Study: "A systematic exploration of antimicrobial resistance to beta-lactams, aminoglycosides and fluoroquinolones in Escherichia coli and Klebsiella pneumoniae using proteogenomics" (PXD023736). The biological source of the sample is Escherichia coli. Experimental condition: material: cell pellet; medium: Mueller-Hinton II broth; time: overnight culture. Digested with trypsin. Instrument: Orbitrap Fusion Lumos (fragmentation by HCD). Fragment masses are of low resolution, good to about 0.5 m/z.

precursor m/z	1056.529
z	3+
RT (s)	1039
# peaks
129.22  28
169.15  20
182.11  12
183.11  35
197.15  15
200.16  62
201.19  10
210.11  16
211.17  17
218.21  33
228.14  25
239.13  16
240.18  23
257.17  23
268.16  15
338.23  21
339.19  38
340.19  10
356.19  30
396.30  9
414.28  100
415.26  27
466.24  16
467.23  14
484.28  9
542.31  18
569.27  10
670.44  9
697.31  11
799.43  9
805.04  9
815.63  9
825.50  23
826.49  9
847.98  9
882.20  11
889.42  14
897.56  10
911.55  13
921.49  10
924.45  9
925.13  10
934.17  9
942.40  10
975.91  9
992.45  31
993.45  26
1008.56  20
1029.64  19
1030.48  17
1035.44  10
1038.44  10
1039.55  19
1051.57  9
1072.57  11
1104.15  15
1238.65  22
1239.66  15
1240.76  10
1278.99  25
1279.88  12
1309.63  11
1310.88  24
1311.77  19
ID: QVQQPVM[+15.9949]DRYQQHGM[+15.9949]APLTQEQKPVAK, probability 0.99
Mods: oxidation on M7 and oxidation on M15 | Chemical formula: C135H219N41O43S2 | Calculated mass: 3166.5652 Da | Share of listed intensity explained: 43% | Bonds covered: 12 of 26 | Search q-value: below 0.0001 | Organism: Escherichia coli | Measured neutral mass: 3166.565 Da | Order taken from the database: Q1-V2, P5-D8, Y10-M15, P17-Q20, P24-V25, A26-K27
Interpreted peaks:
y2+: 218.21
y4+: 414.28
y5+: 542.31
y6+: 670.44
y7+: 799.43
y11+: 1238.65
y12+: 1309.63
y18++: 1035.44
b2+: 228.14
b3+: 356.19
b4+: 484.28
b8+: 942.40
y4-H2O+: 396.30
b2-H2O+: 210.11
b3-H2O+: 338.23
b3-NH3+: 339.19
b4-H2O+: 466.24
b8-H2O+: 924.45
a2+ or y2-H2O+: 200.16
y4+ 13C: 415.26
y11+ 13C: 1239.66